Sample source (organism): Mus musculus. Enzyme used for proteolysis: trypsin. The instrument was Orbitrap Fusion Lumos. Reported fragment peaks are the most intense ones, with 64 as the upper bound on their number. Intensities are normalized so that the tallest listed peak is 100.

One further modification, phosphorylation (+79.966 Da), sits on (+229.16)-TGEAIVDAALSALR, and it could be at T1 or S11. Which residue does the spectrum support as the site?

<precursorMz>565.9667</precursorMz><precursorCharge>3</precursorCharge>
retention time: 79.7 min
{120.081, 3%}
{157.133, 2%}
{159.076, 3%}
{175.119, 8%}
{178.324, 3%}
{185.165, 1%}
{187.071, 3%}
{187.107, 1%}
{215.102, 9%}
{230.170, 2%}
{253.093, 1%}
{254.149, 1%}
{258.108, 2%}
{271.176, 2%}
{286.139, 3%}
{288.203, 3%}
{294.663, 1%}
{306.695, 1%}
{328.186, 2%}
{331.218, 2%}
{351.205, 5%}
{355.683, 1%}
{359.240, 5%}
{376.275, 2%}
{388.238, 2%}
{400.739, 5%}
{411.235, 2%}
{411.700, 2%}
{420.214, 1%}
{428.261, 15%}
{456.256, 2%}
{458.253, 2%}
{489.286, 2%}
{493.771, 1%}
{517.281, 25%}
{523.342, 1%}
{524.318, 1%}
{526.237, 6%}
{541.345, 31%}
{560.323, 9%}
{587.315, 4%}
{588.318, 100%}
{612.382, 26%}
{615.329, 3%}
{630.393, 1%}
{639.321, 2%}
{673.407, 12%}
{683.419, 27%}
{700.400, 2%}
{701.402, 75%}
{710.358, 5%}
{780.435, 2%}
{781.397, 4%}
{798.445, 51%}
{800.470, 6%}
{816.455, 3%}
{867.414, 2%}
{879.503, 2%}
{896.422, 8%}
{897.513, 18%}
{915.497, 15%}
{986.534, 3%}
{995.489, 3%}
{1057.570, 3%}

The site that agrees with b3 at 517.281, b4 at 588.318 and b5 at 701.402 is S11 and not T1. It sits on S11: (+229.16)-TGEAIVDAALS(+79.97)ALR.

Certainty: firm, 99%
Assignments: y1 = 175.119, y2 = 288.203, y3 = 359.240, y4 = 526.237, y5 = 639.321, y6 = 710.358, y6++ = 355.683, y7 = 781.397, y8 = 896.422, y9 = 995.489, b1 = 331.218, b2 = 388.238, b3 = 517.281, b4 = 588.318, b5 = 701.402, b6 = 800.470, b7 = 915.497, b8 = 986.534, b9 = 1057.570, y2-NH3 = 271.176, y4-H3PO4 = 428.261, y5-H3PO4 = 541.345, y6-H3PO4 = 612.382, y6-H3PO4++ = 306.695, y7-H3PO4 = 683.419, y8-H3PO4 = 798.445, y9-H3PO4 = 897.513, a3 = 489.286, a4 = 560.323, a5 = 673.407, internal-GE-CO = 159.076, internal-GE = 187.071, internal-VD-CO = 187.107, internal-VD = 215.102, internal-GEA = 258.108, internal-VDA = 286.139, internal-IVD = 328.186, whole tag = 230.170